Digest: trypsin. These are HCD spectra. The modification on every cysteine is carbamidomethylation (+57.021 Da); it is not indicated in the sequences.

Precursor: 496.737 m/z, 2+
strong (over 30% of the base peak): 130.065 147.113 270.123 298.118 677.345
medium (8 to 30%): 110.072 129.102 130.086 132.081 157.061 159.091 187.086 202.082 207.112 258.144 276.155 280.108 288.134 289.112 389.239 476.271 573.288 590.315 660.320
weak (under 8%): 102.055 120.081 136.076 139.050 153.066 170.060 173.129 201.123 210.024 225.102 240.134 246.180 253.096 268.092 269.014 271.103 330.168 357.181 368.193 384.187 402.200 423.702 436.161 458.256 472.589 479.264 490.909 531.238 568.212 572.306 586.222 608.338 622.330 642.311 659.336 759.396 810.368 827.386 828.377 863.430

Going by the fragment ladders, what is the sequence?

With m/z 496.737 and charge 2+, the precursor has a neutral mass of 991.459 Da.

y series, read from the C-terminus, beginning at water plus a proton (19.018):
y1 147.113: +128.095 = K
y2 276.155: +129.042 = E
y3 389.239: +113.084 = L/I
y4 476.271: +87.032 = S
y5 590.315: +114.044 = N
y6 677.345: +87.030 = S
y7 863.430: +186.085 = W
Gap between the last y ion and the whole peptide (MH+): 129.04 = E

With a calculated mass of 991.461 Da, EWSNSLEK is the matched peptide. Caveat: nothing in these steps tells L from I.

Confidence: 99%
Marked peaks: a1 at 102.055 | y1-18 at 129.102 | y1-17 at 130.086 | y1 at 147.113 | Imm-W at 159.091 | SL-28 internal at 173.129 | SL internal at 201.123 | SN internal at 202.082 | y2-18 at 258.144 | SNS-18 internal at 271.103 | y2 at 276.155 | a2 at 288.134 | SNS internal at 289.112 | b2-18 at 298.118 | y6-18(2+) at 330.168 | y3 at 389.239 | SNSL internal at 402.200 | y7-17(2+) at 423.702 | y4-18 at 458.256 | y4 at 476.271 | y5-18 at 572.306 | y5-17 at 573.288 | b5-18 at 586.222 | y5 at 590.315 | y6-18 at 659.336 | y6-17 at 660.320 | y6 at 677.345 | y7 at 863.430